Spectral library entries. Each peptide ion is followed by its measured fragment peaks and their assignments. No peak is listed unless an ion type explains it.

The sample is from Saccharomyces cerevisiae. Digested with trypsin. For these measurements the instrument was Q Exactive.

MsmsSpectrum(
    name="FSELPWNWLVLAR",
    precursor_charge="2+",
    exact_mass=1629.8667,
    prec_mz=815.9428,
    ms2=[(120.081, 852, "Imm-F"), (159.091, 278, "Imm-W"), (175.119, 71, "y1"), (207.112, 76, "a2"), (217.097, 297, "b2-H2O"), (235.107, 67, "b2"), (346.140, 468, "b3-H2O"), (359.238, 75, "y3"), (364.148, 201, "b3"), (477.229, 48, "b4"), (571.385, 68, "y5"), (757.469, 51, "y6"), (871.505, 94, "y7"), (1154.644, 999, "y9")]
)
Confidence: very high

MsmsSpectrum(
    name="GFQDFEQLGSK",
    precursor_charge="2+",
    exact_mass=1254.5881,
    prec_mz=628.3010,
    ms2=[(88.039, 36, "Imm-D"), (101.071, 411, "Imm-Q"), (102.055, 147, "Imm-E"), (120.080, 999, "Imm-F"), (129.102, 301, "y1-H2O"), (130.086, 49, "y1-NH3"), (147.112, 183, "y1"), (177.101, 858, "a2"), (205.096, 207, "b2"), (234.144, 50, "y2"), (244.091, 63, "int QD"), (277.116, 70, "int FE"), (291.165, 200, "y3"), (404.248, 178, "y4"), (514.300, 40, "y5-H2O"), (515.279, 142, "y5-NH3"), (532.308, 127, "y5"), (661.349, 242, "y6"), (808.413, 169, "y7"), (923.441, 379, "y8"), (1034.470, 180, "y9-NH3"), (1051.487, 75, "y9")]
)
Confidence: very high

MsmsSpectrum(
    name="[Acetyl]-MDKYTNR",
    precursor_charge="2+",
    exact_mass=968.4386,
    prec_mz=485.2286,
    ms2=[(74.061, 121, "Imm-T"), (84.081, 999, "Imm-K-NH3"), (87.055, 109, "Imm-N"), (88.039, 65, "Imm-D"), (104.053, 218, "Imm-M"), (136.075, 304, "Imm-Y"), (146.063, 375, "a1"), (174.058, 222, "b1"), (175.118, 341, "y1"), (271.076, 60, "b2-H2O"), (332.673, 65, "y5-NH3²⁺"), (341.145, 57, "b5²⁺"), (341.184, 175, "y5²⁺"), (390.208, 273, "y3"), (553.271, 902, "y4"), (681.366, 208, "y5"), (796.393, 259, "y6")]
)
Confidence: very high

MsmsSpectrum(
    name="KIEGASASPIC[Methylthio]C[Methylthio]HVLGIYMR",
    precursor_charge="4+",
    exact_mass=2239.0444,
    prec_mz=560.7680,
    ms2=[(171.113, 57, "int LG"), (175.119, 233, "y1"), (183.149, 307, "int PI-CO"), (185.091, 47, "int SP"), (211.144, 181, "int PI"), (213.160, 51, "int VL"), (215.139, 258, "int IE-CO"), (225.123, 97, "int IE-H2O"), (243.134, 93, "int IE"), (436.059, 221, "int C[Methylthio]C[Methylthio]H"), (469.221, 101, "y3"), (499.290, 64, "b5"), (535.132, 72, "int C[Methylthio]C[Methylthio]HV"), (568.306, 216, "b6-H2O"), (582.304, 85, "y4"), (586.321, 230, "b6"), (629.361, 72, "a7"), (639.328, 756, "y5"), (646.196, 155, "int PIC[Methylthio]C[Methylthio]H"), (657.354, 339, "b7"), (726.379, 85, "b8-H2O"), (744.380, 80, "b8"), (748.844, 104, "y12²⁺"), (749.341, 150, "y12²⁺ 13C"), (752.410, 999, "y6"), (851.466, 446, "y7"), (988.535, 100, "y8"), (1137.536, 85, "y9"), (1286.538, 249, "y10")]
)
Confidence: very high